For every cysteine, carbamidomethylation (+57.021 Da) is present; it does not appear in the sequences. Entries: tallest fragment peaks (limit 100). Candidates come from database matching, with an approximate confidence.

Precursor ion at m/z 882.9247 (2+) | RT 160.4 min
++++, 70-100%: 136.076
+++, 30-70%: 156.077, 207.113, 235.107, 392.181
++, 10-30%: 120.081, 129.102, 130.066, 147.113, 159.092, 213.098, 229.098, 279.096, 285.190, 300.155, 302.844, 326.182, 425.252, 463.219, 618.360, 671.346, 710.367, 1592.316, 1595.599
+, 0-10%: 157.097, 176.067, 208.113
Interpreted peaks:
136.076,imm(Y)
207.113,a2
235.107,b2
392.181,internal YLD
156.077,y1
326.182,y3
213.098,y2
710.367,y7
159.092,imm(W)
463.219,b4
279.096,internal DY
229.098,internal PM
129.102,internal VG-CO
425.252,y4
157.097,internal VG
Top hit: AYLDYVGSWGPMVLGH
Certainty: very likely, 90%
PTMs: none; Chemical formula: C83H117N19O22S; Theoretical neutral mass: 1763.8341 Da; Precursor error: +0.4 ppm; Backbone bonds with an ion: 7 of 15; Specificity: one end was not made by the enzyme

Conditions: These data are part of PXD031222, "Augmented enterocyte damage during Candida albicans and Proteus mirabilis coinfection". Species in the dataset: Candida albicans and Proteus mirabilis HI4320. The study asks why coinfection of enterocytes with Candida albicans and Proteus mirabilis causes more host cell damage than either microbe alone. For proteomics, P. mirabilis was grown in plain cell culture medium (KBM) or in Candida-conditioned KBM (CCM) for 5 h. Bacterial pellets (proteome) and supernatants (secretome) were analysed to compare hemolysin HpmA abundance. Conditions of this sample: strain: HI4320; medium: KBM cell culture medium; treatment: none (unconditioned medium); time: 5 h. The enzyme used for digestion was trypsin. Instrument of acquisition: Q Exactive HF.